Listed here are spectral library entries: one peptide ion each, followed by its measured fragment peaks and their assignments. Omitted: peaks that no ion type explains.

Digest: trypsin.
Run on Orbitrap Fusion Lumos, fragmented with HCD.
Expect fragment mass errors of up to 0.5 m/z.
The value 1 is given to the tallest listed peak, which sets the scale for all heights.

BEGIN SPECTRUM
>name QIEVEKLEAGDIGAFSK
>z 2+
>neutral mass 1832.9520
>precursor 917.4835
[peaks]
214.2, Intensität 0.247 = a2
216.2, Intensität 0.046 = y2-H2O
224.2, Intensität 0.059 = b2-H2O
225.2, Intensität 0.084 = b2-NH3
234.2, Intensität 0.206 = y2
242.2, Intensität 0.142 = b2
353.3, Intensität 0.174 = b3-H2O
354.2, Intensität 0.190 = b3-NH3
363.2, Intensität 0.035 = y3-H2O
371.3, Intensität 0.267 = b3
372.2, Intensität 0.043 = b3 isotope
381.3, Intensität 0.215 = y3
442.4, Intensität 0.041 = a4
452.3, Intensität 0.207 = y4 or b4-H2O
470.4, Intensität 0.094 = b4
509.4, Intensität 0.240 = y5
510.4, Intensität 0.044 = y5 isotope
571.4, Intensität 0.039 = a5
581.4, Intensität 0.131 = b5-H2O
599.4, Intensität 0.113 = b5
618.6, Intensität 0.076 = y12++
622.5, Intensität 0.359 = y6
623.5, Intensität 0.087 = y6 isotope
709.5, Intensität 0.081 = b6-H2O
727.5, Intensität 0.151 = b6
728.5, Intensität 0.075 = b6 isotope
732.6, Intensität 0.059 = y14++
737.4, Intensität 0.065 = y7
794.5, Intensität 0.230 = y8
795.5, Intensität 0.085 = y8 isotope
797.1, Intensität 0.121 = y15++
822.6, Intensität 0.056 = b7-H2O
823.5, Intensität 0.103 = b7-NH3
824.5, Intensität 0.037 = b7-NH3 isotope
840.6, Intensität 0.091 = b7
841.6, Intensität 0.039 = b7 isotope
853.6, Intensität 0.052 = y16++
865.5, Intensität 0.298 = y9
866.5, Intensität 0.096 = y9 isotope
908.9, Intensität 1.000 = parent-H2O++
951.6, Intensität 0.042 = b8-H2O
952.6, Intensität 0.072 = b8-NH3
953.5, Intensität 0.034 = b8-NH3 isotope
969.6, Intensität 0.055 = b8
976.5, Intensität 0.067 = y10-H2O
994.6, Intensität 0.426 = y10
995.5, Intensität 0.152 = y10 isotope
1012.6, Intensität 0.044 = a9
1040.6, Intensität 0.039 = b9
1089.6, Intensität 0.042 = y11-H2O
1107.6, Intensität 0.476 = y11
1108.6, Intensität 0.182 = y11 isotope
1194.7, Intensität 0.073 = b11-H2O
1195.6, Intensität 0.134 = b11-NH3
1196.6, Intensität 0.041 = b11-NH3 isotope
1212.7, Intensität 0.088 = b11
1213.7, Intensität 0.042 = b11 isotope
1235.7, Intensität 0.313 = y12
1236.7, Intensität 0.140 = y12 isotope
1346.8, Intensität 0.066 = y13-H2O
1364.8, Intensität 0.326 = y13
1435.8, Intensität 0.036 = b14-H2O
1436.8, Intensität 0.055 = b14-NH3
1463.9, Intensität 0.156 = y14
1464.9, Intensität 0.105 = y14 isotope
1574.8, Intensität 0.040 = y15-H2O
1592.9, Intensität 0.198 = y15
1593.9, Intensität 0.135 = y15 isotope
END SPECTRUM
ID confidence: 0.99

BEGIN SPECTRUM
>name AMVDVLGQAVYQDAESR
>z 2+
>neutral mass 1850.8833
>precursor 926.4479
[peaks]
175.1, Intensität 0.167 = y1 or a2
203.0, Intensität 0.271 = b2
244.2, Intensität 0.181 = y2-H2O
262.1, Intensität 0.148 = y2
417.2, Intensität 0.533 = b4
418.1, Intensität 0.134 = b4 isotope
462.2, Intensität 0.202 = y4
488.2, Intensität 0.138 = a5
577.3, Intensität 0.170 = y5
868.6, Intensität 0.434 = y7
869.5, Intensität 0.170 = y7 isotope
967.5, Intensität 0.314 = y8
968.5, Intensität 0.159 = y8 isotope
1038.5, Intensität 0.389 = y9
1039.5, Intensität 0.318 = y9 isotope
1166.6, Intensität 0.133 = y10
1223.6, Intensität 1.000 = y11
1224.6, Intensität 0.415 = y11 isotope
1336.7, Intensität 0.742 = y12
1337.7, Intensität 0.329 = y12 isotope
END SPECTRUM
ID confidence: 0.99